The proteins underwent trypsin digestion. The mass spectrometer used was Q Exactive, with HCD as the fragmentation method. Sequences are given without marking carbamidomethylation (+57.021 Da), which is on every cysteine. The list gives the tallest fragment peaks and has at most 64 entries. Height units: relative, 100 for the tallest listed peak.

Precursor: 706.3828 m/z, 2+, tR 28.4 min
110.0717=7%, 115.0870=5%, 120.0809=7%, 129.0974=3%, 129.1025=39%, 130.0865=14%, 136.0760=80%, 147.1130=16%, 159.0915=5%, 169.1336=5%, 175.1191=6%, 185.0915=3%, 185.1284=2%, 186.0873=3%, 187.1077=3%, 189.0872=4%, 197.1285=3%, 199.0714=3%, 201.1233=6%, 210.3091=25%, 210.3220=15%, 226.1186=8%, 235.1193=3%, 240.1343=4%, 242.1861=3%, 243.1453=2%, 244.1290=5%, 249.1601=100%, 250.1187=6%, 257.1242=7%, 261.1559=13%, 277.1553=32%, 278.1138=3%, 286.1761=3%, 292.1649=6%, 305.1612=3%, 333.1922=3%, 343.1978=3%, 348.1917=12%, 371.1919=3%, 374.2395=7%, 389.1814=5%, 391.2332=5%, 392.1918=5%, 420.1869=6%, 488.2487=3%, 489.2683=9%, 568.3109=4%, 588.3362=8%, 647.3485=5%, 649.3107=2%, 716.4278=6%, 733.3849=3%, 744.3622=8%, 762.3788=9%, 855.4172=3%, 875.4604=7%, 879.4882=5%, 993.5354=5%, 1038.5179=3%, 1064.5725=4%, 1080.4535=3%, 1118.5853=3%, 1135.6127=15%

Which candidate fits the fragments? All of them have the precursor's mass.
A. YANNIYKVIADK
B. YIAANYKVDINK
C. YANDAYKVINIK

Choice B (YIAANYKVDINK). How many b and y ions match? 1 for A, 14 for B and 3 for C.

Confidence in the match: 99%
What each peak is: {"147.1130": "y1", "261.1559": "y2", "374.2395": "y3", "489.2683": "y4", "588.3362": "y5", "716.4278": "y6", "879.4882": "y7", "993.5354": "y8", "1064.5725": "y9", "1135.6127": "y10", "568.3109": "y10^2+", "277.1553": "b2", "348.1917": "b3", "1038.5179": "b9", "129.1025": "y1-H2O", "130.0865": "y1-NH3", "243.1453": "y2-H2O", "244.1290": "y2-NH3", "1118.5853": "y10-NH3", "249.1601": "a2", "185.1284": "int(IA)", "186.0873": "int(AN)", "250.1187": "int(NY-CO)", "257.1242": "int(AAN)", "278.1138": "int(NY)", "292.1649": "int(YK)", "343.1978": "int(KVD)", "391.2332": "int(YKV)", "420.1869": "int(AANY)", "136.0760": "Y immonium"}